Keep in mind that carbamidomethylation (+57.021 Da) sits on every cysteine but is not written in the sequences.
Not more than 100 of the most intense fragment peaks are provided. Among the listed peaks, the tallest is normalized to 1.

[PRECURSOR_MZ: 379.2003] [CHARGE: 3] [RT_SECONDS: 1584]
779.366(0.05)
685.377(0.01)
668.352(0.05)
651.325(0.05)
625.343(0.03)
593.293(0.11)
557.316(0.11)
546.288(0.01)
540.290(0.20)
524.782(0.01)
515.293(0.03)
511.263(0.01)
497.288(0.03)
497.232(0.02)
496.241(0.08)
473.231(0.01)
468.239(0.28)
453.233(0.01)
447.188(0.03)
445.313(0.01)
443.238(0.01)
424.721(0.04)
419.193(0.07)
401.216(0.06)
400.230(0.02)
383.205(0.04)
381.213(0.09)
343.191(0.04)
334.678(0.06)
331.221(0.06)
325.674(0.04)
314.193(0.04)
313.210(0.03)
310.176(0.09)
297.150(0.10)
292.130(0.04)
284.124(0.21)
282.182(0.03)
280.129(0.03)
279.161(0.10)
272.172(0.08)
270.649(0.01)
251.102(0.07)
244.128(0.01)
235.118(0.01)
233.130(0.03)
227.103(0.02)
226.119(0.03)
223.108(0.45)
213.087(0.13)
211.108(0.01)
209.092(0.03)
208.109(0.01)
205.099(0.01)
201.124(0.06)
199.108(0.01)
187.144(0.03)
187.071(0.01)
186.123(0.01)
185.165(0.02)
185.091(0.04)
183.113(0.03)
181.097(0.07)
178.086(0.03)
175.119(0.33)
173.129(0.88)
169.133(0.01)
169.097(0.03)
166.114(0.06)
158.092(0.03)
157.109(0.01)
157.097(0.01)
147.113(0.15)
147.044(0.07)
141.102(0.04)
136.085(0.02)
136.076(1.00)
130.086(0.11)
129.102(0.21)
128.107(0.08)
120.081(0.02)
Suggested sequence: SLSYQPERR
Certainty: 99%
Lower-ranked matches: -
Molecular formula: C48H78N16O16 | Calculated mass: 1134.5782 Da | Matched intensity: 63% | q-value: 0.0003 | Order not fixed by the main ion series: P6-E7
Peak labels:
| m/z | ion |
|---|---|
| 136.076 | Y immonium |
| 173.129 | a2 |
| 223.108 | SY-CO internal |
| 175.119 | y1 |
| 468.239 | y7 2+ |
| 540.290 | y4-NH3 |
| 557.316 | y4 |
| 279.161 | y4 2+ |
| 251.102 | SY internal |
| 201.124 | b2 |
| 331.221 | y2 |
| 166.114 | y2 2+ |
| 334.678 | y5-NH3 2+ |
| 668.352 | y5-NH3 |
| 314.193 | y2-NH3 |
| 424.721 | y6 2+ |
| 343.191 | y5 2+ |
| 292.130 | YQ internal |
| 383.205 | PER internal |
| 158.092 | y1-NH3 |
| 183.113 | b2-H2O |
| 226.119 | QP internal |
| 313.210 | y2-H2O |
| 209.092 | PE-H2O internal |
| 227.103 | PE internal |
| 524.782 | y8 2+ |
| 157.109 | y1-H2O |
| 199.108 | PE-CO internal |
| 511.263 | QPER internal |
| 443.238 | y3-NH3 |
| 685.377 | y5 |
| 270.649 | y4-NH3 2+ |

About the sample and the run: Proteolysis was carried out with trypsin. The spectra come from Q Exactive, and fragmentation was by HCD.